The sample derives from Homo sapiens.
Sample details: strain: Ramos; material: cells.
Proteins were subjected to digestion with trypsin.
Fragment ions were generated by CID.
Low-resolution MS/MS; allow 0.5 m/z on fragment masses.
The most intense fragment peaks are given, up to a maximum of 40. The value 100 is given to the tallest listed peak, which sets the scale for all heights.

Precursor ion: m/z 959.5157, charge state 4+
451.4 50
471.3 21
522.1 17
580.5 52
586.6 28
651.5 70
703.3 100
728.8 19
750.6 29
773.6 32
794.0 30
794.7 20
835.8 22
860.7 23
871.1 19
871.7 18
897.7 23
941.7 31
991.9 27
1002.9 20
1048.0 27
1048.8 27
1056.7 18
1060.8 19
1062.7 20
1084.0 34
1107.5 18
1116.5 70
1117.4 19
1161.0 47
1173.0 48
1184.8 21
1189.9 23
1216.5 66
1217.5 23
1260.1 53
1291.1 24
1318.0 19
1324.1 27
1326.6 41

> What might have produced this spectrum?
[TMTpro]-LNLQSVTEQSSLDDFLATAELAGTEFVAEK[TMTpro]
Match confidence: 99%

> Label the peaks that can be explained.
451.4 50 y1
471.3 21 none
522.1 17 none
580.5 52 y2
586.6 28 none
651.5 70 y3
703.3 100 none
728.8 19 none
750.6 29 y4
773.6 32 b4
794.0 30 none
794.7 20 none
835.8 22 y13(2+)
860.7 23 b5
871.1 19 y14(2+)
871.7 18 none
897.7 23 y5
941.7 31 b6-H2O
991.9 27 b15(2+)
1002.9 20 none
1048.0 27 b16(2+)
1048.8 27 none
1056.7 18 none
1060.8 19 b7
1062.7 20 none
1084.0 34 b17(2+)
1107.5 18 none
1116.5 70 y18(2+)
1117.4 19 none
1161.0 47 b19-H2O(2+)
1173.0 48 y19(2+)
1184.8 21 y8
1189.9 23 b8
1216.5 66 y20(2+)
1217.5 23 none
1260.1 53 y21(2+)
1291.1 24 b21(2+)
1318.0 19 none
1324.1 27 y22(2+)
1326.6 41 b22(2+)

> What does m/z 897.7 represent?
That peak, m/z 897.7, is y5: the last 5 residues (FVAEK), charge 1+.

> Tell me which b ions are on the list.
b4, b5, b7, b8, b15, b16, b17, b21 and b22.